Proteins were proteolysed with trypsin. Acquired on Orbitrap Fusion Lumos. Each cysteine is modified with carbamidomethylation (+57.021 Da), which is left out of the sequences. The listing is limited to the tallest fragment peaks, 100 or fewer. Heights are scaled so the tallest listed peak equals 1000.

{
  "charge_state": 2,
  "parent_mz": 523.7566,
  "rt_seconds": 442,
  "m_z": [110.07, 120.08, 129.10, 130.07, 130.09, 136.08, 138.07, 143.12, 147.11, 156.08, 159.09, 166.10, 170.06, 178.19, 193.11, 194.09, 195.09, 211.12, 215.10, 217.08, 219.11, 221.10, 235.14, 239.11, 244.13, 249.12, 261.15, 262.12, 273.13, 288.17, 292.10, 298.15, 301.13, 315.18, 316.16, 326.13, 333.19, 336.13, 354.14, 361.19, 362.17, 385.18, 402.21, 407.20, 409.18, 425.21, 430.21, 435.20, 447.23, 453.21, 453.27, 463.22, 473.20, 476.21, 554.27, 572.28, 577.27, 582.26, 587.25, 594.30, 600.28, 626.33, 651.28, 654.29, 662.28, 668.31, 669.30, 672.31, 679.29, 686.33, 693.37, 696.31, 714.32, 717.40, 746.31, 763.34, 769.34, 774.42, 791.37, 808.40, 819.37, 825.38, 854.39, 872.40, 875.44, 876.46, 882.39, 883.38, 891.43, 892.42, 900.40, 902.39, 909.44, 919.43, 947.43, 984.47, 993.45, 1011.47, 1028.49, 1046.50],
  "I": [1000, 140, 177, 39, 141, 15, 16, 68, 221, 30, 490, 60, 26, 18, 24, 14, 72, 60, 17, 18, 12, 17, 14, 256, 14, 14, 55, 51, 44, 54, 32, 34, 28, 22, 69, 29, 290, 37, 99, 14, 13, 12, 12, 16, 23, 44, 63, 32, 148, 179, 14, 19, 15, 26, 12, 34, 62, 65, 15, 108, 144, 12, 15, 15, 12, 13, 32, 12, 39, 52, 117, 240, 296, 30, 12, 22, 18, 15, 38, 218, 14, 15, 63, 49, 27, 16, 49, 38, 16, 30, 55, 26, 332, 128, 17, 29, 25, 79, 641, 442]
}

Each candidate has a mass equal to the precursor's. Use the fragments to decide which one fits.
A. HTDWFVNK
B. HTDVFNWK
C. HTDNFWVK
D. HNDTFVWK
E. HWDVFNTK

Option B: HTDVFNWK. b and y ions with a match: 8 for A, 13 for B, 7 for C, 5 for D and 3 for E.

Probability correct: 0.99
Assignments: 147.11 y_1, 333.19 y_2, 447.23 y_3, 594.30 y_4, 693.37 y_5, 808.40 y_6, 909.44 y_7, 239.11 b_2, 354.14 b_3, 453.21 b_4, 600.28 b_5, 714.32 b_6, 900.40 b_7, 129.10 y_1-H2O, 130.09 y_1-NH3, 315.18 y_2-H2O, 316.16 y_2-NH3, 430.21 y_3-NH3, 577.27 y_4-NH3, 791.37 y_6-NH3, 891.43 y_7-H2O, 892.42 y_7-NH3, 221.10 b_2-H2O, 336.13 b_3-H2O, 435.20 b_4-H2O, 582.26 b_5-H2O, 696.31 b_6-H2O, 882.39 b_7-H2O, 883.38 b_7-NH3, 211.12 a_2, 425.21 a_4, 572.28 a_5, 686.33 a_6, 872.40 a_7, 1046.50 precursor, 215.10 DV internal, 217.08 TD internal, 262.12 FN internal, 273.13 NW-CO internal, 301.13 NW internal, 361.19 VFN internal, 362.17 DVF internal, 463.22 TDVF internal, 476.21 DVFN internal, 110.07 Imm-H, 120.08 Imm-F, 159.09 Imm-W